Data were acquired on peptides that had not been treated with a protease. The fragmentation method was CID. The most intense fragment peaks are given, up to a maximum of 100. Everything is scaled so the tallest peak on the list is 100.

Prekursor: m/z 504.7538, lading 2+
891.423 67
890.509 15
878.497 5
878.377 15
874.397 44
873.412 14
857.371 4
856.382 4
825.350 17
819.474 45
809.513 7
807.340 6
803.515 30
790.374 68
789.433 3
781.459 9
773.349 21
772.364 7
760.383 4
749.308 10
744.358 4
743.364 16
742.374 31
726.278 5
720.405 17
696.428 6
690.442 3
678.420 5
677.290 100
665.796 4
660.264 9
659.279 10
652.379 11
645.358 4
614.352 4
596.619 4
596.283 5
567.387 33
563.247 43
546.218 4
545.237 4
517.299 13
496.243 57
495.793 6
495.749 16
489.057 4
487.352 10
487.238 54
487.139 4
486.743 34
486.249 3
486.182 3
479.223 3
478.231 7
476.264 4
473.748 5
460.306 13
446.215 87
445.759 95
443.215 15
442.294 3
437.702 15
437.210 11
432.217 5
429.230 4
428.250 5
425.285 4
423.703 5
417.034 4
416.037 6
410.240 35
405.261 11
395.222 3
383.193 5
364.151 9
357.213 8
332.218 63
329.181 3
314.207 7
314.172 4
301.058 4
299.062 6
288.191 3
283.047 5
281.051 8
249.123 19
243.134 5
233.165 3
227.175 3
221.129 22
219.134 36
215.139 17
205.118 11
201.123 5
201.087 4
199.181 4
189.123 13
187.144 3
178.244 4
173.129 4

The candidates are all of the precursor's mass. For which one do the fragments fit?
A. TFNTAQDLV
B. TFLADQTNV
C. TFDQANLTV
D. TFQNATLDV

TFDQANLTV, candidate C.

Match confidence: 99%
Assigned peaks:
mz,ion
187.144,internal LT-CO
201.123,y2-H2O
215.139,internal LT
219.134,y2
221.129,a2
249.123,b2
314.207,y3-H2O
329.181,internal NLT
332.218,y3
364.151,b3
428.250,y4-H2O
429.230,y4-NH3
495.749,precursor-H2O++
496.243,precursor-NH3++
517.299,y5
545.237,b5-H2O
546.218,b5-NH3
563.247,b5
645.358,y6
659.279,b6-H2O
660.264,b6-NH3
677.290,b6
742.374,y7-H2O
743.364,y7-NH3
760.383,y7
772.364,b7-H2O
773.349,b7-NH3
790.374,b7
873.412,b8-H2O
874.397,b8-NH3
891.423,b8